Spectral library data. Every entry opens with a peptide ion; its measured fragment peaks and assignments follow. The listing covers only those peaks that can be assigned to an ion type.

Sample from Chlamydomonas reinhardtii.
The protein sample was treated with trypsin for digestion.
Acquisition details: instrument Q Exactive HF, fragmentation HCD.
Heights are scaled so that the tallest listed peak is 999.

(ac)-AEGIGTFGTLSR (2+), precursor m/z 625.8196
```
158.092|37 (y1-NH3)
159.076|31 (internal GT)
171.113|44 (internal GI)
175.118|220 (y1)
187.071|83 (internal EG)
243.097|453 (b2)
254.148|80 (internal IGT-H2O)
262.150|65 (y2)
272.159|41 (internal IGT)
300.118|785 (b3)
385.209|66 (a4)
410.717|37 (y8-H2O(2+))
413.202|68 (b4)
476.283|30 (y4)
533.303|207 (y5)
680.374|187 (y6)
763.404|35 (y7-H2O)
781.417|166 (y7)
820.431|186 (y8-H2O)
838.440|999 (y8)
1008.545|102 (y10)
```
How sure: confident, 99%

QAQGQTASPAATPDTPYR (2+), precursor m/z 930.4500
```
175.117|85 (y1)
311.133|239 (b3-NH3)
314.144|96 (internal QGQ)
368.154|139 (b4-NH3)
385.180|152 (b4)
435.234|108 (y3)
496.212|195 (b5-NH3)
536.283|298 (y4)
597.262|317 (b6-NH3)
748.359|492 (y6)
849.401|263 (y7)
920.436|91 (y8)
1070.523|62 (y10-H2O)
1088.533|999 (y10)
1175.560|432 (y11)
1246.604|265 (y12)
1347.633|211 (y13)
```
How sure: confident, 99%

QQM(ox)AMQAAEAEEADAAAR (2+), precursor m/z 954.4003
```
175.118|218 (y1)
219.079|79 (internal M(ox)A)
240.098|78 (b2-NH3)
246.155|196 (y2)
276.100|135 (internal QM(ox))
317.192|80 (y3)
347.137|155 (internal QM(ox)A)
387.132|999 (b3-NH3)
388.228|467 (y4)
458.168|679 (b4-NH3)
503.256|117 (y5)
574.294|211 (y6)
703.335|270 (y7)
708.807|70 (y14-NH3(2+))
832.375|314 (y8)
903.412|647 (y9)
1014.438|143 (y10-H2O)
1032.456|544 (y10)
1103.494|927 (y11)
1174.531|656 (y12)
1302.596|388 (y13)
```
How sure: fairly confident, 90%

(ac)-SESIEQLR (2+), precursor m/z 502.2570
```
158.093|66 (y1-NH3)
175.118|418 (y1)
189.086|65 (internal ES-CO)
199.071|253 (internal ES-H2O)
217.081|456 (internal ES)
240.098|40 (internal EQ-H2O)
241.081|291 (b2-H2O)
258.108|79 (internal EQ)
259.091|113 (b2)
271.176|64 (y2-NH3)
288.202|111 (y2)
318.128|257 (a3)
328.113|371 (b3-H2O)
346.123|83 (b3)
371.192|35 (internal IEQ)
399.234|70 (y3-NH3)
416.261|261 (y3)
441.196|61 (b4-H2O)
527.291|112 (y4-H2O)
528.282|57 (y4-NH3)
545.303|999 (y4)
658.387|400 (y5)
745.421|824 (y6)
856.455|78 (y7-H2O)
874.458|67 (y7)
```
How sure: confident, 99%